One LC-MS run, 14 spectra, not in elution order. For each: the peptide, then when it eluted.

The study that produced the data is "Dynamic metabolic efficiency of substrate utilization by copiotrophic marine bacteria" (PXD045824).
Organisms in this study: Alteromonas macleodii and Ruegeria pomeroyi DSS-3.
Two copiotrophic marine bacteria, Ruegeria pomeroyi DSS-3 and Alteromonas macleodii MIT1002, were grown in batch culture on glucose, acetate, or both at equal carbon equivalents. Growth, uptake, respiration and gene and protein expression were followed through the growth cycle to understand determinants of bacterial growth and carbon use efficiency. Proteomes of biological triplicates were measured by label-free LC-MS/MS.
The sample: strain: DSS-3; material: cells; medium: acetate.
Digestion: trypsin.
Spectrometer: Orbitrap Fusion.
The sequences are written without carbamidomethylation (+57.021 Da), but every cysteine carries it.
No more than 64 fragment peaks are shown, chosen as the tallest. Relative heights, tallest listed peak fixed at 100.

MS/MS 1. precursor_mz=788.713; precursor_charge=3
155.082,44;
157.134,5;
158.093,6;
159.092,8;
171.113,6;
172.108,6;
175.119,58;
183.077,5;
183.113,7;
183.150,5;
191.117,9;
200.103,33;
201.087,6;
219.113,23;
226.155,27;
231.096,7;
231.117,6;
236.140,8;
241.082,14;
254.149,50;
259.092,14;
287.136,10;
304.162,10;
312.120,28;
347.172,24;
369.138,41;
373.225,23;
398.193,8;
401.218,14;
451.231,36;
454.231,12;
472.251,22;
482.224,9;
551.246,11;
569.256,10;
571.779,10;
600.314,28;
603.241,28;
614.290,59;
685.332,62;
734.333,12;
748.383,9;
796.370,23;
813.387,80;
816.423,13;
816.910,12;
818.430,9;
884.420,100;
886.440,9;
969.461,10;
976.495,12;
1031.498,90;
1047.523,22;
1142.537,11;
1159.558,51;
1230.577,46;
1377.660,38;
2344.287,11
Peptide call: EEAGLSFPGVFAQFAQAYFER
How sure: very strong, 99%
Peaks accounted for:
- int(PG), 155.082
- y1-17, 158.093
- int(GL), 171.113
- int(AQ-28), 172.108
- y1, 175.119
- int(EA-18), 183.077
- int(FA-28), 191.117
- int(AQ), 200.103
- int(EA), 201.087
- int(FA), 219.113
- a2, 231.096
- b2-18, 241.082
- int(PGV), 254.149
- b2, 259.092
- y2-17, 287.136
- y2, 304.162
- b3-18, 312.120
- int(FAQ), 347.172
- b4-18, 369.138
- y6-18^2, 398.193
- int(FPGV), 401.218
- y3, 451.231
- b5-18, 482.224
- b6-18, 569.256
- int(PGVFAQ), 600.314
- y4, 614.290
- y5, 685.332
- b7, 734.333
- y6-17, 796.370
- y6, 813.387
- y7, 884.420
- b10-18, 969.461
- y8, 1031.498
- y9-17, 1142.537
- y9, 1159.558
- y10, 1230.577
- y11, 1377.660
Elution time: 147.8 minutes

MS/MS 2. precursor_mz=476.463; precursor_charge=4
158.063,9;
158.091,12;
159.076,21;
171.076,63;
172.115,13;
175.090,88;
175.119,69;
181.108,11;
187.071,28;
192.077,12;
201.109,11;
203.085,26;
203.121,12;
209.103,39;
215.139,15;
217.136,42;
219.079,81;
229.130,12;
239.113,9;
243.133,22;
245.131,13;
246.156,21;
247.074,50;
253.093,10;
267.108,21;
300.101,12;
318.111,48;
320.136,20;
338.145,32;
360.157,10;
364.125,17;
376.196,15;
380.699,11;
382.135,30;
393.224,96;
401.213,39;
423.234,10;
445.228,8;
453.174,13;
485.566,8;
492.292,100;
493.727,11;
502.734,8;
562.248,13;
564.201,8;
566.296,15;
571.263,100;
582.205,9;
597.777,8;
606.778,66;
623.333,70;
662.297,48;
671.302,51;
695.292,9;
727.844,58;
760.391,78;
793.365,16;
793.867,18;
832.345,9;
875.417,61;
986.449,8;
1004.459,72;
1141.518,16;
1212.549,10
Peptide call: MADMLEAHEDHMVFAR
How sure: very strong, 99%
Peaks accounted for:
- y1-17, 158.091
- int(AD-28), 159.076
- a2, 175.090
- y1, 175.119
- int(AH-28), 181.108
- int(AD), 187.071
- b2, 203.085
- int(AH), 209.103
- int(LE-28), 215.139
- int(ML-28), 217.136
- int(DM-28), 219.079
- y2-17, 229.130
- int(HE-28), 239.113
- int(LE), 243.133
- int(ML), 245.131
- y2, 246.156
- int(DM), 247.074
- int(DH), 253.093
- int(HE), 267.108
- b3-18, 300.101
- b3, 318.111
- int(EAH-18), 320.136
- int(EAH), 338.145
- int(DML), 360.157
- int(HED-18), 364.125
- y3-17, 376.196
- y6^2, 380.699
- int(HED), 382.135
- y3, 393.224
- int(AHED), 453.174
- y12^3, 485.566
- y4, 492.292
- y8-18^2, 493.727
- y8^2, 502.734
- y9^2, 571.263
- y10-18^2, 597.777
- y10^2, 606.778
- y5, 623.333
- y11-18^2, 662.297
- y11^2, 671.302
- y12^2, 727.844
- y6, 760.391
- y13^2, 793.365
- y13^2 isotope, 793.867
- y7, 875.417
- y8-18, 986.449
- y8, 1004.459
- y9, 1141.518
- y10, 1212.549
Elution time: 85.3 minutes

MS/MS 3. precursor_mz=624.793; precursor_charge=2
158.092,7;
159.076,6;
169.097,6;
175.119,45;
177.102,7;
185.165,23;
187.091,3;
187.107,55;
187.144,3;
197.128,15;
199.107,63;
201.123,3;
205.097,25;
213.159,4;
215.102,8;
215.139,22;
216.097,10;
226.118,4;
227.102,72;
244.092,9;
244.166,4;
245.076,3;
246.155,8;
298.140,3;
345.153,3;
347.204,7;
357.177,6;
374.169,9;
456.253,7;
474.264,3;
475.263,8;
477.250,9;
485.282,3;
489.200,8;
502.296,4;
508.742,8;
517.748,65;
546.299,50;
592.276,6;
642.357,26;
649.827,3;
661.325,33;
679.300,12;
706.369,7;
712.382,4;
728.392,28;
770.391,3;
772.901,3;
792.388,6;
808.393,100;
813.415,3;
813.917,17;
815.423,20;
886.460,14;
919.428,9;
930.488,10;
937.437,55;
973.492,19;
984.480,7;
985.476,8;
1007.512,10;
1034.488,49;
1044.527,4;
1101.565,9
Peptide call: DVPEFDAQTAR
How sure: very strong, 99%
Peaks accounted for:
- y1-17, 158.092
- y1, 175.119
- a2, 187.107
- int(VP), 197.128
- int(PE-28), 199.107
- b2, 215.102
- int(PE), 227.102
- y2, 246.155
- y3, 347.204
- int(PEF), 374.169
- y4, 475.263
- int(PEFD), 489.200
- y9-18^2, 508.742
- y9^2, 517.748
- y5, 546.299
- y6, 661.325
- y7, 808.393
- y8-18, 919.428
- y8, 937.437
- y9, 1034.488
Elution time: 65.6 minutes

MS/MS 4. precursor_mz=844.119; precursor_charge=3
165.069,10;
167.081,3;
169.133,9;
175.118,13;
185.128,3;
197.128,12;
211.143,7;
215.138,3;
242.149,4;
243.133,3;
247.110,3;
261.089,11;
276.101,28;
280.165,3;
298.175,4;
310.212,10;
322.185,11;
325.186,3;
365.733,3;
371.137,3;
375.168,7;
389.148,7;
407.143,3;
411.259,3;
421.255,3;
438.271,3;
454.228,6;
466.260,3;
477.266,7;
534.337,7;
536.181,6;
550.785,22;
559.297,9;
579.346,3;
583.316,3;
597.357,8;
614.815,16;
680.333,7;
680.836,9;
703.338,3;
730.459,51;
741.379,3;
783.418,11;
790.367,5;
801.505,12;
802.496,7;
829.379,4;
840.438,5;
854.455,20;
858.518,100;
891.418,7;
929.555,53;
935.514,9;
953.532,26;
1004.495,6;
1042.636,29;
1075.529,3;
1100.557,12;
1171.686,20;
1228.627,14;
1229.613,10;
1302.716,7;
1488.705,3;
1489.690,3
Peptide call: IPSLSVGEAVM[+15.9949]QMELAGAPVLVFR
How sure: very strong, 98%
Peaks accounted for:
- int(PV-28), 169.133
- y1, 175.118
- int(LA), 185.128
- int(PV), 197.128
- b2, 211.143
- int(EL-28), 215.138
- int(LAG), 242.149
- int(EL), 243.133
- int(VM[+15.9949]), 247.110
- int(ME), 261.089
- int(M[+15.9949]Q), 276.101
- b3-18, 280.165
- b3, 298.175
- int(PVL), 310.212
- y2, 322.185
- int(GAPV), 325.186
- y6^2, 365.733
- int(QME-18), 371.137
- int(VM[+15.9949]Q), 375.168
- int(QME), 389.148
- int(M[+15.9949]QM), 407.143
- b4, 411.259
- y3, 421.255
- y4, 534.337
- int(M[+15.9949]QME), 536.181
- b6-18, 579.346
- b6, 597.357
- y6, 730.459
- b8, 783.418
- y7, 801.505
- b9, 854.455
- y8, 858.518
- y9, 929.555
- b10-18, 935.514
- b10, 953.532
- y10, 1042.636
- b11, 1100.557
- y11, 1171.686
- b12, 1228.627
- y12, 1302.716
- b14, 1488.705
Elution time: 142.5 minutes

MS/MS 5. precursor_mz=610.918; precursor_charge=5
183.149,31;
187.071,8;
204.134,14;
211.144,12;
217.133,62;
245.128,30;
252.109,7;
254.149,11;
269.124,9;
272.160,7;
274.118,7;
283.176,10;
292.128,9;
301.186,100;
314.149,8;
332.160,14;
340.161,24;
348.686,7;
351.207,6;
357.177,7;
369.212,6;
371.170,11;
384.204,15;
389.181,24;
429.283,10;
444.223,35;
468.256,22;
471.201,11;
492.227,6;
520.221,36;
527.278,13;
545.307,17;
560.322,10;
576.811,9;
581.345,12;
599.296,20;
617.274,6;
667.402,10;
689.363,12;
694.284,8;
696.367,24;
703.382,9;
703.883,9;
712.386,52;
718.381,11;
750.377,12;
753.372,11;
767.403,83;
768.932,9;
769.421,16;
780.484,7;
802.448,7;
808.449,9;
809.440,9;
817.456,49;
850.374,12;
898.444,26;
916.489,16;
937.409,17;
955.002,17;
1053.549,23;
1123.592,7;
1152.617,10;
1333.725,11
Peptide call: ADIKPGNAMPFSGMPIGTIVHNIEMKPGK
How sure: very strong, 99%
Peaks accounted for:
- int(PI-28), 183.149
- b2, 187.071
- y2, 204.134
- int(PI), 211.144
- int(PF-28), 217.133
- int(PF), 245.128
- int(HN), 252.109
- b5-18^2, 254.149
- int(PGN), 269.124
- a3, 272.160
- int(FSG-18), 274.118
- y3-18, 283.176
- int(FSG), 292.128
- y3, 301.186
- int(PFS-18), 314.149
- int(PFS), 332.160
- int(PGNA), 340.161
- b7^2, 348.686
- int(NIE), 357.177
- int(PIGT), 369.212
- b8^2, 384.204
- int(PFSG), 389.181
- y4, 429.283
- int(PGNAM), 471.201
- int(PFSGM), 520.221
- y9^2, 527.278
- y15^3, 545.307
- y5, 560.322
- y10^2, 576.811
- int(PFSGMP), 617.274
- y6, 689.363
- b7, 696.367
- y13-18^2, 703.382
- y13-18^2 isotope, 703.883
- y13^2, 712.386
- y20^3, 718.381
- b22^3, 750.377
- b8, 767.403
- y14^2, 768.932
- y7, 802.448
- y15-18^2, 808.449
- y15^2, 817.456
- b9, 898.444
- y8, 916.489
- y18^2, 955.002
- y9, 1053.549
- y10, 1152.617
Elution time: 120.2 minutes

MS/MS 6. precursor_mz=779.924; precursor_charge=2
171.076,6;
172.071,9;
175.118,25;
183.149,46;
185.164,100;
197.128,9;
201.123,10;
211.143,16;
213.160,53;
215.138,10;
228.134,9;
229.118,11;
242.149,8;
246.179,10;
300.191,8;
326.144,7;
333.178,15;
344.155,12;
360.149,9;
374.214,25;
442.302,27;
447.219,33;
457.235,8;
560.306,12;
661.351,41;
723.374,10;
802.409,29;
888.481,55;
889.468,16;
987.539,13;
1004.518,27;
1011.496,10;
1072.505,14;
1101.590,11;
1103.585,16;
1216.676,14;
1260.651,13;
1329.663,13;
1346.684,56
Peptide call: LVSTGNVNITINGEK
How sure: very strong, 99%
Peaks accounted for:
- int(GN), 172.071
- a2, 185.164
- int(IT-18), 197.128
- b2, 213.160
- int(IT), 215.138
- int(NI), 228.134
- b3, 300.191
- y3, 333.178
- int(STGN), 360.149
- y4, 447.219
- y5, 560.306
- y6, 661.351
- y14^2, 723.374
- y8, 888.481
- y9, 987.539
- y10, 1101.590
- y13-17, 1329.663
- y13, 1346.684
Elution time: 76.9 minutes

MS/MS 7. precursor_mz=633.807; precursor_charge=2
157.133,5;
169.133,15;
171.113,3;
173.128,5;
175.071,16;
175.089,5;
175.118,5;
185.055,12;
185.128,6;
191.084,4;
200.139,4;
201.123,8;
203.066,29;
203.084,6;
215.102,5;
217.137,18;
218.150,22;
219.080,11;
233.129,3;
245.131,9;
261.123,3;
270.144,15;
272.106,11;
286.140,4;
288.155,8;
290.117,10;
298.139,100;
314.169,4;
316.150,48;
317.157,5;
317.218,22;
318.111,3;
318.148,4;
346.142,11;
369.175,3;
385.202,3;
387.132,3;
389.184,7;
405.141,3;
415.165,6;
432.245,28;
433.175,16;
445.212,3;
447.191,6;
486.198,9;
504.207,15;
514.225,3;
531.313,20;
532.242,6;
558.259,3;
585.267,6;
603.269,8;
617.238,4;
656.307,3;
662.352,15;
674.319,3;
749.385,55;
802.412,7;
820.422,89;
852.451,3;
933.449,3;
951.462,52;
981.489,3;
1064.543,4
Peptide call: DSLMASMVDVAK
How sure: very strong, 99%
Peaks accounted for:
- int(VA), 171.113
- a2, 175.071
- int(MA-28), 175.089
- b2-18, 185.055
- int(SM-28), 191.084
- y2-18, 200.139
- y2-17, 201.123
- b2, 203.066
- int(MA), 203.084
- int(VD), 215.102
- int(LM-28), 217.137
- y2, 218.150
- int(SM), 219.080
- int(LM), 245.131
- int(MAS-18), 272.106
- int(DVA), 286.140
- a3, 288.155
- int(MAS), 290.117
- b3-18, 298.139
- int(VDV), 314.169
- b3, 316.150
- y3, 317.218
- int(SMV), 318.148
- int(MVD), 346.142
- int(ASMV), 389.184
- y4, 432.245
- int(SMVD), 433.175
- int(MVDV), 445.212
- b4, 447.191
- y5, 531.313
- y6, 662.352
- y7, 749.385
- y8-18, 802.412
- y8, 820.422
- y9-18, 933.449
- y9, 951.462
- y10, 1064.543
Elution time: 101.3 minutes

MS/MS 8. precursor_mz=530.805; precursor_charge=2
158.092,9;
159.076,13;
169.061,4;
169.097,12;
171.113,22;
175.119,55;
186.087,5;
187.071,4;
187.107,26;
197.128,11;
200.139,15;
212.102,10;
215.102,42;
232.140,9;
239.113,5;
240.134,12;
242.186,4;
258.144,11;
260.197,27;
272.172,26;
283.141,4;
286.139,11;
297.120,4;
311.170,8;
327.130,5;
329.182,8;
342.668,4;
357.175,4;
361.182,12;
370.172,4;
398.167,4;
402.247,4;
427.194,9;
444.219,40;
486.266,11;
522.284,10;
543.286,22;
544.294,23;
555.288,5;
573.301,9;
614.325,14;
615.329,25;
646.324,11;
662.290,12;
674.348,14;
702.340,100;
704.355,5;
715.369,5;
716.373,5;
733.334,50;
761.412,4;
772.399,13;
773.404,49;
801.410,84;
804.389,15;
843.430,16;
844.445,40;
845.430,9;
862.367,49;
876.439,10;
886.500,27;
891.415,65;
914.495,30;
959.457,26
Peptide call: RVTESEVIK
How sure: very strong, 98%
Peaks accounted for:
- y2-18, 242.186
- y2, 260.197
- b6-18^2, 342.668
- b4, 486.266
- b5-18, 555.288
- b5, 573.301
- a6, 674.348
- b6, 702.340
- b7, 801.410
- a8, 886.500
- b8, 914.495
Probable co-eluting peptide: VDAGTAVGPDR (2+, m/z 529.26): y1 175.119, b2 215.102, b3 286.139, y4 444.219, y5 543.286, y6 614.325, y7 715.369, y8 772.399, y9 843.430
Elution time: 40.6 minutes

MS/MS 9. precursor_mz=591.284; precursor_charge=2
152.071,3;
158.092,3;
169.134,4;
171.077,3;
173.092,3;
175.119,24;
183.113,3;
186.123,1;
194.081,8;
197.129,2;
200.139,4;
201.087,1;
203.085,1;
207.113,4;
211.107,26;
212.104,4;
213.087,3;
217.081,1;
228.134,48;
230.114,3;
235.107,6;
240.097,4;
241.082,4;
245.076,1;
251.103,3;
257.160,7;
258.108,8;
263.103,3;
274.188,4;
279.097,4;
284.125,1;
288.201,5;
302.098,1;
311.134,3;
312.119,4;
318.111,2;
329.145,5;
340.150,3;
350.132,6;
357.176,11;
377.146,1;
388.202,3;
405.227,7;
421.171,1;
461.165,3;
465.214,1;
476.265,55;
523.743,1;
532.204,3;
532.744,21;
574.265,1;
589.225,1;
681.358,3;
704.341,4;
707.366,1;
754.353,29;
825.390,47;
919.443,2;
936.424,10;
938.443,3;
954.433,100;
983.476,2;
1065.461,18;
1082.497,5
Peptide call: VQEAYDAMVR
How sure: very strong, 99%
Peaks accounted for:
- y1-17, 158.092
- int(EA-28), 173.092
- y1, 175.119
- a2, 200.139
- int(EA), 201.087
- int(AM), 203.085
- int(AY-28), 207.113
- b2-17, 211.107
- b2, 228.134
- int(QE-28), 230.114
- int(AY), 235.107
- int(QE-18), 240.097
- int(YD-28), 251.103
- y2-17, 257.160
- int(QE), 258.108
- y2, 274.188
- int(YD), 279.097
- int(QEA-18), 311.134
- int(DAM), 318.111
- int(QEA), 329.145
- b3-17, 340.150
- int(AYD), 350.132
- b3, 357.176
- y3-17, 388.202
- y3, 405.227
- int(AYDA), 421.171
- y4, 476.265
- y9-18^2, 532.744
- y5-17, 574.265
- y6, 754.353
- y7, 825.390
- y8-18, 936.424
- y8, 954.433
- y9-17, 1065.461
- y9, 1082.497
Elution time: 63.9 minutes

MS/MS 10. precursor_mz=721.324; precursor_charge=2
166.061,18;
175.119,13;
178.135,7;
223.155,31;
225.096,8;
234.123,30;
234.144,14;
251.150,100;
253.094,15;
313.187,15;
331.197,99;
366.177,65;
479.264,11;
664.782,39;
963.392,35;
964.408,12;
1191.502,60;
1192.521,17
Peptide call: LHDISGEDEDPSK
How sure: very strong, 99%
Peaks accounted for:
- a2, 223.155
- int(HD-28), 225.096
- y2, 234.144
- b2, 251.150
- int(HD), 253.094
- y3-18, 313.187
- y3, 331.197
- b3, 366.177
- b4, 479.264
- y12^2, 664.782
- y9, 963.392
- y11, 1191.502
Elution time: 41.4 minutes

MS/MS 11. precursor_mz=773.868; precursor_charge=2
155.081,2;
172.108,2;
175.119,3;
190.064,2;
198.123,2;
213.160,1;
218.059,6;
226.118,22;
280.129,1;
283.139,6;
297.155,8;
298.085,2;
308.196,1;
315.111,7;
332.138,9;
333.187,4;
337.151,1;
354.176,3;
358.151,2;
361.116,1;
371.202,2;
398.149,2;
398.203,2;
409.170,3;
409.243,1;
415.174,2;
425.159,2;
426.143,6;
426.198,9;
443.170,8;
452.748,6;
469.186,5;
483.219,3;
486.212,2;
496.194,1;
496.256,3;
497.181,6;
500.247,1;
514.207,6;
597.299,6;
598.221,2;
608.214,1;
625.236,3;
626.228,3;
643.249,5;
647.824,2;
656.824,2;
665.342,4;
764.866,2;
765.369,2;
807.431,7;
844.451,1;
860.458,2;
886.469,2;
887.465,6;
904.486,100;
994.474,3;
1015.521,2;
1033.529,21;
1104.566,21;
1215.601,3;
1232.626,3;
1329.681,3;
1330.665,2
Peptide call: CGPQAEPPITYGTR
How sure: very strong, 99%
Peaks accounted for:
- int(GP), 155.081
- y1, 175.119
- a2, 190.064
- int(PQ-28), 198.123
- b2, 218.059
- int(PQ), 226.118
- int(GPQ), 283.139
- int(PQA), 297.155
- int(PPI), 308.196
- b3, 315.111
- y3, 333.187
- int(GPQA), 354.176
- int(PPIT), 409.243
- a4, 415.174
- b4-18, 425.159
- b4-17, 426.143
- int(PQAE), 426.198
- b4, 443.170
- y8^2, 452.748
- a5, 486.212
- b5-18, 496.194
- b5-17, 497.181
- b5, 514.207
- y5, 597.299
- b6-18, 625.236
- b6-17, 626.228
- b6, 643.249
- y12-17^2, 656.824
- y12^2, 665.342
- parent-18^2, 764.866
- parent-18^2 isotope, 765.369
- y7, 807.431
- y8-18, 886.469
- y8-17, 887.465
- y8, 904.486
- y9-18, 1015.521
- y9, 1033.529
- y10, 1104.566
- y11-17, 1215.601
- y11, 1232.626
- y12, 1329.681
Elution time: 64.3 minutes

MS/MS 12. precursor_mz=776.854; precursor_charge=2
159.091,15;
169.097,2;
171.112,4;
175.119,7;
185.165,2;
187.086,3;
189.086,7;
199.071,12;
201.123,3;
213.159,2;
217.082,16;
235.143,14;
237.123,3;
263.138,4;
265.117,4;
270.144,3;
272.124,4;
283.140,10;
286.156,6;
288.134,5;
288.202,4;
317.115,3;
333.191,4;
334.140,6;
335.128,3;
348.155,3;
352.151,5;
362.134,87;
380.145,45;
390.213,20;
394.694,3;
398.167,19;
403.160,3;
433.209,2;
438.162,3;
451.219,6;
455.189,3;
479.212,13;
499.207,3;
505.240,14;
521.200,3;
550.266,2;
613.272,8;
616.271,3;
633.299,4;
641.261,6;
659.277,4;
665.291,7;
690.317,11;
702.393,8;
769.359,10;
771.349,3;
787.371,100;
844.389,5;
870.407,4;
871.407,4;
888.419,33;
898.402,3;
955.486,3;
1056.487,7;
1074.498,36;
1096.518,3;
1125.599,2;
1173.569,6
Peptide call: DTYVWTPGQDGWK
How sure: very strong, 99%
Peaks accounted for:
- W immonium, 159.091
- a2, 189.086
- b2-18, 199.071
- b2, 217.082
- int(YV-28), 235.143
- int(TY-28), 237.123
- int(YV), 263.138
- int(TY), 265.117
- int(PGQ), 283.140
- int(VW), 286.156
- int(WT), 288.134
- y2, 333.191
- a3, 352.151
- b3-18, 362.134
- b3, 380.145
- y3, 390.213
- int(PGQD), 398.167
- a4, 451.219
- int(PGQDG), 455.189
- b4, 479.212
- y4, 505.240
- int(TYVW), 550.266
- y5-17, 616.271
- y5, 633.299
- b5, 665.291
- y6, 690.317
- y7-18, 769.359
- y7, 787.371
- y8-18, 870.407
- y8-18 isotope, 871.407
- y8, 888.419
- y9-18, 1056.487
- y9, 1074.498
- y10, 1173.569
Elution time: 97.5 minutes

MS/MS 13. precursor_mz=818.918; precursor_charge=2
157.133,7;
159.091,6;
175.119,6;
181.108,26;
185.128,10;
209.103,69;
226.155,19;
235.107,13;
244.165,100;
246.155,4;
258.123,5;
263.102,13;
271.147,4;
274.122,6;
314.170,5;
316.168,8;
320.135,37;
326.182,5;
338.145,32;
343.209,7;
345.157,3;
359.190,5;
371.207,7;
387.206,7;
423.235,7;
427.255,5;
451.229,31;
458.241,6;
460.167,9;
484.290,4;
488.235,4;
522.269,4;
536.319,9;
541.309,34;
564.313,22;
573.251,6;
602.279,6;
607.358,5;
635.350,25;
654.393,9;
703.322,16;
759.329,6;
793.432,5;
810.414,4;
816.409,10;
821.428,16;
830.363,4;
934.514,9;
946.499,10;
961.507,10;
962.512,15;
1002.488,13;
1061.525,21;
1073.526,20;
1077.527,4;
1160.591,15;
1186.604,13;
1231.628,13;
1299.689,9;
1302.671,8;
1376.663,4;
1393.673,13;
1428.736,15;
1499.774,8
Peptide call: HAELLAWITNEDPK
How sure: very strong, 99%
Peaks accounted for:
- int(LA-28), 157.133
- W immonium, 159.091
- a2, 181.108
- int(LA), 185.128
- b2, 209.103
- y2-18, 226.155
- y2, 244.165
- int(AW), 258.123
- int(AEL), 314.170
- b3-18, 320.135
- b3, 338.145
- y3, 359.190
- int(LAW), 371.207
- a4, 423.235
- int(AELL), 427.255
- b4, 451.229
- int(TNED), 460.167
- int(LLAW), 484.290
- y4, 488.235
- a5, 536.319
- b5, 564.313
- y5, 602.279
- a6, 607.358
- b6, 635.350
- y6, 703.322
- a7, 793.432
- y7, 816.409
- b7, 821.428
- b8, 934.514
- y8, 1002.488
- y9, 1073.526
- y10, 1186.604
- y11, 1299.689
- b12, 1393.673
- y12, 1428.736
- y13, 1499.774
Elution time: 107.5 minutes

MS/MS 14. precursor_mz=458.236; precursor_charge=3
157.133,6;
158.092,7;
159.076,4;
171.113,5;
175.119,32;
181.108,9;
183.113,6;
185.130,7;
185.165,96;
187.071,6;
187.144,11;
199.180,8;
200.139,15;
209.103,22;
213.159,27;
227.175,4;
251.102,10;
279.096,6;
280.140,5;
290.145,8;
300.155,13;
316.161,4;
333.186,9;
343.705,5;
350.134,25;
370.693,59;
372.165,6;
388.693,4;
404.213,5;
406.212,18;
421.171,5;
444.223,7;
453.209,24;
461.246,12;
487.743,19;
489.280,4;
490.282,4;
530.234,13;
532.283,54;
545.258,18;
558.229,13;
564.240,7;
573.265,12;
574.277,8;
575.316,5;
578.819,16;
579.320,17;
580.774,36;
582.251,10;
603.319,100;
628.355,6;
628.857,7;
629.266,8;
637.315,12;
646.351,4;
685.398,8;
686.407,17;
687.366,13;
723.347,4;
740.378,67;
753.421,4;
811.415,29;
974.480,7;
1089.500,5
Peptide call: VLADYAHAAQSAR
How sure: very strong, 99%
Peaks accounted for:
- int(LA-28), 157.133
- y1-17, 158.092
- int(SA), 159.076
- y1, 175.119
- int(AH-28), 181.108
- int(LA), 185.130
- a2, 185.165
- int(AD), 187.071
- int(AH), 209.103
- b2, 213.159
- int(DY-28), 251.102
- int(DY), 279.096
- int(AHA), 280.140
- int(LAD), 300.155
- y3-17, 316.161
- y3, 333.186
- int(ADY), 350.134
- y7^2, 370.693
- int(YAH), 372.165
- y8^2, 406.212
- int(ADYA), 421.171
- y4-17, 444.223
- y4, 461.246
- y9^2, 487.743
- y5, 532.283
- y10^2, 545.258
- y11^2, 580.774
- y6, 603.319
- y12^2, 637.315
- y7-17, 723.347
- y7, 740.378
- y8, 811.415
- y9, 974.480
- y10, 1089.500
Elution time: 58.2 minutes